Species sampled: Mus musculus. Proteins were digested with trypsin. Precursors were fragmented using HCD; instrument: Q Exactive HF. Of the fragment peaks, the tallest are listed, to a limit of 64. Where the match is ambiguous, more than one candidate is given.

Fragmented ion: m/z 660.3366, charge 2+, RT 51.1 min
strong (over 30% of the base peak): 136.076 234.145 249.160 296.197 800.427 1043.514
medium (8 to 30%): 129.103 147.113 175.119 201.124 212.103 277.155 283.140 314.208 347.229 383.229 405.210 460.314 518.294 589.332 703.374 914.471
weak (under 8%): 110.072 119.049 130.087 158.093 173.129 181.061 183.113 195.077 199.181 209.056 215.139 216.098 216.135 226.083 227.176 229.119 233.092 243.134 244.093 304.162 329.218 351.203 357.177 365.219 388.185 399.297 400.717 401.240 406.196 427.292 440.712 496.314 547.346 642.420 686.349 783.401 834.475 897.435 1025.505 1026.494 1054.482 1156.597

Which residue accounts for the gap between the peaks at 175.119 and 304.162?
Delta = 129.043; match: glutamate (E) (residue mass 129.043).

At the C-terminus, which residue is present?
Arginine, i.e. R.

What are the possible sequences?
YLENPNALTER
P(correct): 99%

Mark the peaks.
136.076 immonium Y; 158.093 y1-NH3; 175.119 y1; 212.103 internal-NP; 215.139 internal-LT; 216.098 internal-EN-CO; 226.083 internal-EN-H2O; 243.134 internal-LE; 244.093 internal-EN; 249.160 a2; 277.155 b2; 283.140 internal-PNA; 304.162 y2; 357.177 internal-LEN; 388.185 b3-H2O; 400.717 y7(2+); 405.210 y3; 406.196 b3; 518.294 y4; 589.332 y5; 686.349 y6-NH3; 703.374 y6; 783.401 y7-NH3; 800.427 y7; 914.471 y8; 1025.505 y9-H2O; 1026.494 y9-NH3; 1043.514 y9; 1156.597 y10

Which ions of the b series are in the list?
b2 and b3.

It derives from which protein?
KN motif and ankyrin repeat domain-containing protein 2 (Kank2, Q8BX02), residues 596 to 606.

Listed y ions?
y1, y2, y3, y4, y5, y6, y7, y8, y9 and y10.

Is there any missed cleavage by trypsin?
Missed cleavages: none.